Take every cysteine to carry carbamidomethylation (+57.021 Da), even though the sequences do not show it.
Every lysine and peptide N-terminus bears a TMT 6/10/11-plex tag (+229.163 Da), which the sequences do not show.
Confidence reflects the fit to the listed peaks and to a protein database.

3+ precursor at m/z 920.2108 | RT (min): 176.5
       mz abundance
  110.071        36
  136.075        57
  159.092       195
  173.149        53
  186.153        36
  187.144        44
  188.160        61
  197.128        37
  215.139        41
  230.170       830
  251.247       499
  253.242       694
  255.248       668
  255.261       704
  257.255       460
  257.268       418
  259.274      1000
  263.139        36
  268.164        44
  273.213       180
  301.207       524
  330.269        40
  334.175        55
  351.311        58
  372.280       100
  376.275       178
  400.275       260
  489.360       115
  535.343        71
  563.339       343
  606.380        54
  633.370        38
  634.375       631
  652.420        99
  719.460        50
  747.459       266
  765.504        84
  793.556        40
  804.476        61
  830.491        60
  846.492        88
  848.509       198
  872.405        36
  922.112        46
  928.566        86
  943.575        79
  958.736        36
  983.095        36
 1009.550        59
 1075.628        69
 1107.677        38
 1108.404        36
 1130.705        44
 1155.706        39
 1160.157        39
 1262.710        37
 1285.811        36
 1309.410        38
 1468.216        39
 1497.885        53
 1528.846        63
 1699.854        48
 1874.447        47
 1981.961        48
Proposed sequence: AVYAITLNWPDKYLYLK
Estimated confidence: 0.99
Calculated mass: 2757.6078 Da
Intensity explained: 45%
Cleavages seen: 13 of 16
Species: Mytilus galloprovincialis
Ions assigned: 136.075 [immonium Y]; 159.092 [immonium W]; 230.170 [intact tag]; 273.213 [a1]; 301.207 [b1]; 334.175 [VYA internal]; 372.280 [a2]; 376.275 [y1]; 400.275 [b2]; 489.360 [y2]; 535.343 [a3]; 563.339 [b3]; 606.380 [a4]; 634.375 [b4]; 652.420 [y3]; 719.460 [a5]; 747.459 [b5]; 765.504 [y4]; 830.491 [b6-H2O]; 846.492 [PDKYL internal]; 848.509 [b6]; 928.566 [y5]; 943.575 [b7-H2O]; 1009.550 [PDKYLY internal]; 1075.628 [b8]; 1285.811 [y6]

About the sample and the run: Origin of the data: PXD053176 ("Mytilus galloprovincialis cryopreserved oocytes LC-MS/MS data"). Source species: Mytilus galloprovincialis. Protease: trypsin. Data acquired on LTQ Orbitrap Elite.